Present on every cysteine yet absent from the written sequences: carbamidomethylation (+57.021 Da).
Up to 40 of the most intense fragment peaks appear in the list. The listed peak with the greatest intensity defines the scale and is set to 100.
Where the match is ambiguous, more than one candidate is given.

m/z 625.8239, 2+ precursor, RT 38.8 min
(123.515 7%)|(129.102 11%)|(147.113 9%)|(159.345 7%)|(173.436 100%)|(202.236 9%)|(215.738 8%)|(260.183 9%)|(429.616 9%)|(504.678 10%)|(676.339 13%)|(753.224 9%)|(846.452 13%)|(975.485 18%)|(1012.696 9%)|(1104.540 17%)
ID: RLYNEVAEEK, very likely, 90%
Mods: none
Elemental formula: C54H87N15O19
Error: +2.4 ppm
Explained intensity: 32%
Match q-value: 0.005
Organism: Mus musculus
Measured neutral mass: 1249.633 Da
Fragment ions:
y1-H2O 129.10
y1 147.11
b5 676.34
b7 846.45
b8 975.49
b9 1104.54

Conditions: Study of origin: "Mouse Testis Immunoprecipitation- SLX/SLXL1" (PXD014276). Sample organism: Mus musculus. Immunoprecipitation of SLX/SLXL1 from mouse testis lysate followed by mass spectrometry. Testes from wild type, Slx knockout, Slxl1 knockout and double knockout males were compared to identify interacting proteins. Sample conditions: material: testis lysate; treatment: SLX/SLXL1 antibody immunoprecipitation. Enzymatic digestion was performed using trypsin. These are HCD spectra.